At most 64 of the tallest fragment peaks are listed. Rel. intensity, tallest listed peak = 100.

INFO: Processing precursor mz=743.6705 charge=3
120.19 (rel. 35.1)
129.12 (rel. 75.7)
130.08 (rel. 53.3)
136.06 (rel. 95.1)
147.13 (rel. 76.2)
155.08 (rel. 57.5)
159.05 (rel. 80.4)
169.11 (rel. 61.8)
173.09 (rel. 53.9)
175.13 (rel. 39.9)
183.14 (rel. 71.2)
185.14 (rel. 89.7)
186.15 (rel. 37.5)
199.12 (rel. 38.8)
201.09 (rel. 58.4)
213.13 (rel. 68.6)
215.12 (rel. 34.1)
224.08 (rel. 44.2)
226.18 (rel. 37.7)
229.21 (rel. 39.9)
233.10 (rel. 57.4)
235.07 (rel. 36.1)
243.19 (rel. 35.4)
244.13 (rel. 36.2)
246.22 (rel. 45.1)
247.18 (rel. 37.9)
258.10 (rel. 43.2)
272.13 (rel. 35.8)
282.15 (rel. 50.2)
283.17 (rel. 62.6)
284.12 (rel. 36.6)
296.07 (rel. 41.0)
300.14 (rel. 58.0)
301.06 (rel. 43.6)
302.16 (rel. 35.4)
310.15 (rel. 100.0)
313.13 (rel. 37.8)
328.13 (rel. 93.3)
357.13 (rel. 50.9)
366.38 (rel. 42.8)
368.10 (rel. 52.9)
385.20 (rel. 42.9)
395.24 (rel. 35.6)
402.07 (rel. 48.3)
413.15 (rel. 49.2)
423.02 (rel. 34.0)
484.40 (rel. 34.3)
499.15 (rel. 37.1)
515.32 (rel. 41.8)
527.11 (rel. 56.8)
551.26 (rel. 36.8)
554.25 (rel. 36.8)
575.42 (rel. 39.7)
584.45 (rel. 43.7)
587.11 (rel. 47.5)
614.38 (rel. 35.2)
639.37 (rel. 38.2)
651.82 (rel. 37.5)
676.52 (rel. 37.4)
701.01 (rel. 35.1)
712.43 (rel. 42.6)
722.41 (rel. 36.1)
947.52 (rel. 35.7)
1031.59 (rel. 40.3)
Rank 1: unidentified
Precursor neutral mass: 2227.990 Da

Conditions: The sample material stems from Mus musculus. Instrument | Orbitrap Fusion Lumos. Fragment tolerance: 0.5 m/z.